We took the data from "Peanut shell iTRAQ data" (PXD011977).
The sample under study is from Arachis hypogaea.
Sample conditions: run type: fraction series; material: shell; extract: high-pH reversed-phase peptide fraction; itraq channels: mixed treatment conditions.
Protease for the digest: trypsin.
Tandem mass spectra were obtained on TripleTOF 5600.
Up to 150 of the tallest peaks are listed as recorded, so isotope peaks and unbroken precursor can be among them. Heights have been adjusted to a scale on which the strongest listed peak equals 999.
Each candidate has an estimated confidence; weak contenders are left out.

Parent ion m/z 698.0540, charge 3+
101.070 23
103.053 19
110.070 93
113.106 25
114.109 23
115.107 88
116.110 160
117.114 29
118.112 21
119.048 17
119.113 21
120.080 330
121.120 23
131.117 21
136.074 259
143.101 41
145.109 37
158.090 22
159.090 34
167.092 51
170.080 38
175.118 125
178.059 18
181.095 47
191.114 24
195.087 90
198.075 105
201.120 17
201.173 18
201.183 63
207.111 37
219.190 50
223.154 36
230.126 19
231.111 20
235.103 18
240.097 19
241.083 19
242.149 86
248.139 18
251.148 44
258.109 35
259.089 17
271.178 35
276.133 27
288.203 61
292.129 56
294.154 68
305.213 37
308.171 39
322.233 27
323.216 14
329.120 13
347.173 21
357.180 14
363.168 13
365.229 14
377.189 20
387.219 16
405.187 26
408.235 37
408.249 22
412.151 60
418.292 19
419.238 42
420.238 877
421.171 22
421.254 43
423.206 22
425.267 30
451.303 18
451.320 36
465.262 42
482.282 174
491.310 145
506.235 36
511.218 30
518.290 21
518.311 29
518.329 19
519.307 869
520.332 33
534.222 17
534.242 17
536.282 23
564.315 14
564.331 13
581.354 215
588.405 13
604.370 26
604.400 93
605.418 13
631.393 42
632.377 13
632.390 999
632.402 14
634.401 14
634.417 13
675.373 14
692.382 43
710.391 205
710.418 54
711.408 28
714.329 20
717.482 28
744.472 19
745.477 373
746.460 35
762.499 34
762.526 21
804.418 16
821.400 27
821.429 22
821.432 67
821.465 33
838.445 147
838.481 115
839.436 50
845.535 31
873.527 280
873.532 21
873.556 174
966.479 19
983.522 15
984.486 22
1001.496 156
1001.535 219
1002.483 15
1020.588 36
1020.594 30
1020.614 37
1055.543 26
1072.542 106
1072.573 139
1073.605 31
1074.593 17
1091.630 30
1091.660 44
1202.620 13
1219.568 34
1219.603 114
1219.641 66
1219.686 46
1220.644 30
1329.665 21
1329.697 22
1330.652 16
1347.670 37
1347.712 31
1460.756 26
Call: (itraq8)-DVILQFAYQEVGHLR
Estimated confidence: 99%
Mods: an iTRAQ 8-plex tag on the N-terminus
Formula: C89[13C]7H150N25[15N]O26
Theoretical neutral mass: 2091.1420 Da
Mass error: -0.9 ppm
Explained intensity: 66%
Cleavages seen: 14 of 14
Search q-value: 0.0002
Residues whose order the peaks leave open: none
Peak identities: 101.070: imm Q | 110.070: imm H | 113.106: reporter | 114.109: reporter | 115.107: reporter | 116.110: reporter | 117.114: reporter | 118.112: reporter | 119.113: reporter | 121.120: reporter | 136.074: imm Y | 158.090: y1-NH3 | 167.092: int. GH-CO | 175.118: y1 | 195.087: int. GH | 223.154: int. HL-CO | 240.097: int. QE-H2O | 242.149: int. LQ | 248.139: int. QF-CO | 251.148: int. HL | 258.109: int. QE | 271.178: y2-NH3 | 276.133: int. QF | 288.203: y2 | 292.129: int. YQ | 294.154: int. VGH | 305.213: whole tag | 308.171: int. GHL | 347.173: int. QFA | 363.168: int. AYQ | 408.235: y3-NH3 | 420.238: b1 | 421.171: int. YQE | 425.267: y3 | 465.262: y4-NH3 | 482.282: y4 | 491.310: a2 | 519.307: b2 | 564.331: y5-NH3 | 581.354: y5 | 604.400: a3 | 632.390: b3 | 692.382: p-NH3^3 | 710.391: y6 | 717.482: a4 | 745.477: b4 | 821.429: y7-NH3 | 838.445: y7 | 845.535: a5 | 873.532: b5 | 983.522: y8-H2O | 984.486: y8-NH3 | 1001.535: y8 | 1020.594: b6 | 1055.543: y9-NH3 | 1072.542: y9 | 1073.605: b7-H2O | 1074.593: b7-NH3 | 1091.630: b7 | 1219.603: y10 | 1329.665: y11-H2O | 1330.652: y11-NH3 | 1347.670: y11 | 1460.756: y12